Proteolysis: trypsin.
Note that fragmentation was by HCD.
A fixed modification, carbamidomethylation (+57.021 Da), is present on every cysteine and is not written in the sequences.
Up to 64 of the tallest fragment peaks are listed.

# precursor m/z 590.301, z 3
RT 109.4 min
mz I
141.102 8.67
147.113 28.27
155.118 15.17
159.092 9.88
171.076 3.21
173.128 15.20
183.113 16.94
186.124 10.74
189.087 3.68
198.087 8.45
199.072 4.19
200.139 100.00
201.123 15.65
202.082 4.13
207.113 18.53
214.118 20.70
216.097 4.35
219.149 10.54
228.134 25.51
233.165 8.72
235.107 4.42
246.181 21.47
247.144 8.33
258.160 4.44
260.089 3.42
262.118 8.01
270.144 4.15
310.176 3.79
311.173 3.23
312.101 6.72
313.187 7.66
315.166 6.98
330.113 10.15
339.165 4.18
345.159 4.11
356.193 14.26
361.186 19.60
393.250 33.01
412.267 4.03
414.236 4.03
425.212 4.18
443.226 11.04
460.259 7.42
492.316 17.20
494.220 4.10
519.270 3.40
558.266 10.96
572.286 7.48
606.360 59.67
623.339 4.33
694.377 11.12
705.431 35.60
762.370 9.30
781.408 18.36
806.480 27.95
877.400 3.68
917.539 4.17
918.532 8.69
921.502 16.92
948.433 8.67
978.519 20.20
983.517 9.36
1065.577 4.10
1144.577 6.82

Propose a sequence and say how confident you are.
NIQSFNSGDTVNVFVK
ID confidence: secure

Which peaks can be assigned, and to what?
[(200.14, "a(2)"), (606.36, "y(5)"), (705.43, "y(6)"), (393.25, "y(3)"), (147.11, "y(1)"), (806.48, "y(7)"), (228.13, "b(2)"), (246.18, "y(2)"), (214.12, "int(VN)"), (978.52, "y(9)"), (361.19, "int(NVF)"), (207.11, "int(SF-CO)"), (492.32, "y(4)"), (183.11, "int(TV-H2O)"), (921.50, "y(8)"), (201.12, "int(TV)"), (173.13, "int(TV-CO)"), (356.19, "b(3)"), (443.23, "b(4)"), (186.12, "int(VN-CO)"), (219.15, "int(VF-CO)"), (762.37, "y(14)-H2O 2+"), (198.09, "int(QS-H2O)"), (247.14, "int(VF)"), (262.12, "int(FN)"), (313.19, "int(VNV)"), (572.29, "b(5)-H2O"), (315.17, "int(TVN)"), (235.11, "int(SF)"), (216.10, "int(QS)"), (339.17, "b(3)-NH3"), (425.21, "b(4)-H2O"), (202.08, "int(NS)"), (414.24, "int(TVNV)"), (260.09, "int(SGD)")]

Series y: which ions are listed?
y1, y2, y3, y4, y5, y6, y7, y8 and y9.

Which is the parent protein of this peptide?
Large ribosomal subunit protein bL19 (rplS, Q6ML99, Bdellovibrio bacteriovorus), residues 19 to 34.